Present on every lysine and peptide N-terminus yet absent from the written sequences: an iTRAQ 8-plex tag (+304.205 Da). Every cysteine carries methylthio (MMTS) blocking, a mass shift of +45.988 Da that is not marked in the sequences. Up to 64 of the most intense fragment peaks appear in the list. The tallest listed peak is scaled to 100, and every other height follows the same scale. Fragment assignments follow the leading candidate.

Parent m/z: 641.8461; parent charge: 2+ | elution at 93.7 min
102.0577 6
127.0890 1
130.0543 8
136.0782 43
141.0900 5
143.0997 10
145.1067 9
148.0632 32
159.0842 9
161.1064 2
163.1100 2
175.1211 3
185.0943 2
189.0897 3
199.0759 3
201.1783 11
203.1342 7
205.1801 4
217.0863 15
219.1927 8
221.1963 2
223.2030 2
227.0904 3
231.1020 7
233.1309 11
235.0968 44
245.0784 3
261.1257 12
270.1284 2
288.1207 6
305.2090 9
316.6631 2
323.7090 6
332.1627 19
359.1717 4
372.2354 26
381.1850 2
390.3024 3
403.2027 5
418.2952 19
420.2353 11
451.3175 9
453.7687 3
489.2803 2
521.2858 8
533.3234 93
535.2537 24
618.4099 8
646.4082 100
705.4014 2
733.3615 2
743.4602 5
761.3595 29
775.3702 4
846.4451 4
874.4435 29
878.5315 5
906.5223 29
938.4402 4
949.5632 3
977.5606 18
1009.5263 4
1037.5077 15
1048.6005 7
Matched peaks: {"418.2952": "b1", "533.3234": "b2", "646.4082": "b3", "743.4602": "b4", "906.5223": "b5", "977.5606": "b6", "1048.6005": "b7", "288.1207": "y3-H2O", "390.3024": "a1", "618.4099": "a3", "878.5315": "a5", "949.5632": "a6", "261.1257": "PY internal", "332.1627": "PYA internal", "136.0782": "imm. Y"}
Candidate peptides:
#1 IDIPYAASE, probability 0.99
Monoisotopic mass: 1281.6759 Da
Precursor error: +1.3 ppm
Share of listed intensity explained: 47%
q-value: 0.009
Neutral mass: 1281.678 Da

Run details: Species in the dataset: Lupinus albus and Lupinus mutabilis. Protease for the digest: trypsin. Acquired on Q Exactive.